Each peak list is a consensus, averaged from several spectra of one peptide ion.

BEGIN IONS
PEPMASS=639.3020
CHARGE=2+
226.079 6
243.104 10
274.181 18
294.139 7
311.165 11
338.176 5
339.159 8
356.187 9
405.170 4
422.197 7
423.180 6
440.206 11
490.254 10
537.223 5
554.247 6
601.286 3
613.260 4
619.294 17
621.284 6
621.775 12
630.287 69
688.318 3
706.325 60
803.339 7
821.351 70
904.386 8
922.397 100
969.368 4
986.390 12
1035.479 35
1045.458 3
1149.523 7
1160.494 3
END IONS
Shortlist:
- QNITDSETDVR (near certain, 99%)
Calculated mass: 1276.5895 Da; Matched intensity: 87%; Cleavages seen: 8 of 10; From protein: Methionine S-methyltransferase (MMT1, Q8W519); Location: 731-741; Protein's organism: Zea mays; Order not shown by the fragments: T8-D9, V10-R11
Assigned peaks: 226.08 is b2-NH3, 243.10 is b2, 274.18 is y2, 338.18 is b3-H2O, 339.16 is b3-NH3, 356.19 is b3, 440.21 is b4-NH3, 490.25 is y4, 554.25 is b5-H2O, 601.29 is y5-H2O, 619.29 is y5, 630.29 is p-H2O++, 688.32 is y6-H2O, 706.33 is y6, 803.34 is y7-H2O, 821.35 is y7, 904.39 is y8-H2O, 922.40 is y8, 986.39 is b9-H2O, 1035.48 is y9, 1149.52 is y10

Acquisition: The material is from Zea mays. Peptide fragmentation: CID.